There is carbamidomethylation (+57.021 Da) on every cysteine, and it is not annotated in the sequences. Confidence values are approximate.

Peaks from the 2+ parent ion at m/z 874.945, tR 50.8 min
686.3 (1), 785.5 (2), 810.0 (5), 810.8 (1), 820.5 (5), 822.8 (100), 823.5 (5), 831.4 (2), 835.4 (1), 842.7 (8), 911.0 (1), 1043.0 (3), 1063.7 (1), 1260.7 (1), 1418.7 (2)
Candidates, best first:
  KLDESIYDVAFHPSK - 0.90
Molecular formula: C80H121N19O25
Matched intensity: 2%
Bond coverage: 1 of 14
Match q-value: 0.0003
Fragment annotation: 831.4 = b7-H2O | 1418.7 = b12

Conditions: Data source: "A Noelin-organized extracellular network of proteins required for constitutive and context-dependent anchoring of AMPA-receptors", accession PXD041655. Organisms in this study: Mus musculus and Rattus norvegicus. Sample details: method: Orbitrap Elite, nanoLC-MS/MS, CID top-10, positive; genotype: wild type; treatment: affinity purification with anti-GluA1-4 antibody mix. Digested with trypsin. Ion dissociation was performed by CID. Fragments were measured at unit resolution, so match them within 0.5 m/z.